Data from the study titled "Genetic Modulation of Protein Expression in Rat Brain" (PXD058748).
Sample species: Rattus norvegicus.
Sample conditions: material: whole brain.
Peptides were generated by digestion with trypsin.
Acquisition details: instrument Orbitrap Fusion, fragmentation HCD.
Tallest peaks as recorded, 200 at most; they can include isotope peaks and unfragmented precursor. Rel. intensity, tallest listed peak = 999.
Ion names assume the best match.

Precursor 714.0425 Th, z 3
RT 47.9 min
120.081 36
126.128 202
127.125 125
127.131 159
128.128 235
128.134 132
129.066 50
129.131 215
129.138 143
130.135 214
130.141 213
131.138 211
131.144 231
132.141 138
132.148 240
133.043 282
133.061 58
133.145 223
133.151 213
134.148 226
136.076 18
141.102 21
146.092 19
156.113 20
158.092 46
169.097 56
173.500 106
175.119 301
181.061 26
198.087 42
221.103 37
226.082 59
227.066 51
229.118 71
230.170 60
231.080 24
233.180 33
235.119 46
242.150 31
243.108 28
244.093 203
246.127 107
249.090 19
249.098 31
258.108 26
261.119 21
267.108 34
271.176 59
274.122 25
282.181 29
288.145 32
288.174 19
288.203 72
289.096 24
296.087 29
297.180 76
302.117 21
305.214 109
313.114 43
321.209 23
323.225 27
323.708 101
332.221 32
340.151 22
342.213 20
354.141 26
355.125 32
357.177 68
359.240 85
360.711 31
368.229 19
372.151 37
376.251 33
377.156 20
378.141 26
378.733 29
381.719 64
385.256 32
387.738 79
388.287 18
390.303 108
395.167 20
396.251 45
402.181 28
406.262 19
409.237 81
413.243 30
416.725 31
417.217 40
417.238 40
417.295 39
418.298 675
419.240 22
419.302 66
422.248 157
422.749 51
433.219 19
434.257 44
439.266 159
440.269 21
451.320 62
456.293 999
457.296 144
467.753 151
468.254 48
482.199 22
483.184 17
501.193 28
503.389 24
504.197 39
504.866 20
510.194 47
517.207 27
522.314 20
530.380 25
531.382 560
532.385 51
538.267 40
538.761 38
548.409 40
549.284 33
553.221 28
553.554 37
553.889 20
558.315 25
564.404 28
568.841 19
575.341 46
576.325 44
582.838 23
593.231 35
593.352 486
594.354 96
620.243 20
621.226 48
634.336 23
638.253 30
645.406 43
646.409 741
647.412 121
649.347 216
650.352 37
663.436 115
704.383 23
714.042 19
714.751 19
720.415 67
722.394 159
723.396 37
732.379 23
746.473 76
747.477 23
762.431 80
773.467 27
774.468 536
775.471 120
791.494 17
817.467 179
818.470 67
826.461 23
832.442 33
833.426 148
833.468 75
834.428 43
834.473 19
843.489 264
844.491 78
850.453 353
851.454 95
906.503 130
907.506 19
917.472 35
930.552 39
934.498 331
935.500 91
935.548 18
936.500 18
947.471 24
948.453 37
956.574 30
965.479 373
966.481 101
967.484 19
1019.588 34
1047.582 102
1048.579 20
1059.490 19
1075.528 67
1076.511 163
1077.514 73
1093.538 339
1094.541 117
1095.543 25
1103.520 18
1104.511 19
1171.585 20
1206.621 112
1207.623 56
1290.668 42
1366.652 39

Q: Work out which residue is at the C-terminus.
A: Arginine [R].

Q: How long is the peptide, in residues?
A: Residues: 15.

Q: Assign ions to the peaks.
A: y1 (175.12) | y2 (288.20) | y3 (359.24) | y4 (456.29) | y5 (593.35) | y5²⁺ (297.18) | y6 (722.39) | y7 (850.45) | y8 (965.48) | y9 (1093.54) | y10 (1206.62) | y11 (1366.65) | b1 (418.30) | b2 (531.38) | b3 (646.41) | b4 (774.47) | b5 (934.50) | b6 (1047.58) | b8 (1290.67) | y1-NH3 (158.09) | y2-NH3 (271.18) | y3-NH3 (342.21) | y4-NH3 (439.27) | y5-NH3 (576.33) | y6-H2O (704.38) | y7-H2O (832.44) | y7-NH3 (833.43) | y7-H2O²⁺ (416.73) | y7-NH3²⁺ (417.22) | y8-H2O (947.47) | y8-NH3 (948.45) | y9-H2O (1075.53) | y9-NH3 (1076.51) | y9-H2O²⁺ (538.27) | y9-NH3²⁺ (538.76) | b5-NH3 (917.47) | a1 (390.30) | a2 (503.39) | a4 (746.47) | a5 (906.50) | a6 (1019.59) | prec³⁺ (714.04) | int. PA-CO (141.10) | int. PA (169.10) | int. LD (229.12) | int. HP (235.12) | int. IQ (242.15) | int. DQ (244.09) | int. C[+57.0215]I-CO (246.13) | int. EH-H2O (249.10) | int. QE (258.11) | int. EH (267.11) | int. C[+57.0215]I (274.12) | int. PAI (282.18) | int. QC[+57.0215] (289.10) | int. LDQ (357.18) | int. QDQ (372.15) | int. QEH-H2O (377.16) | int. QEH (395.17) | int. QC[+57.0215]I (402.18) | int. HPAI (419.24) | int. QDQE (501.19) | int. DQEH (510.19) | int. LDQC[+57.0215] (517.21) | Imm-C(cam) (133.04) | whole tag (305.21) | reporter (126.13) | reporter (127.13) | reporter (127.13) | reporter (128.13) | reporter (128.13) | reporter (129.13) | reporter (129.14) | reporter (130.14) | reporter (130.14) | reporter (131.14) | reporter (131.14) | reporter (132.14) | reporter (132.15) | reporter (133.15) | reporter (133.15) | reporter (134.15) | b1 iso1 (419.30) | y4-NH3 iso1 (440.27) | y4 iso1 (457.30) | b2 iso1 (532.39) | y5 iso1 (594.35) | b3 iso1 (647.41) | y6 iso1 (723.40) | a4 iso1 (747.48) | b4 iso1 (775.47) | y7-NH3 iso1 (834.43) | y7 iso1 (851.45) | a5 iso1 (907.51) | b5 iso1 (935.50) | b5 iso2 (936.50) | y8 iso1 (966.48) | y8 iso2 (967.48) | b6 iso1 (1048.58) | y9-NH3 iso1 (1077.51) | y9 iso1 (1094.54) | y9 iso2 (1095.54) | y10 iso1 (1207.62)

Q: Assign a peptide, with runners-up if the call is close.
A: [+304.2071]-LLDQC[+57.0215]IQDQEHPAIR (99%)

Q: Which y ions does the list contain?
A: y1, y2, y3, y4, y5, y6, y7, y8, y9, y10 and y11.

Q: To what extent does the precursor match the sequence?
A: The calculated m/z equals 714.0429; accordingly, the error equals -0.5 ppm.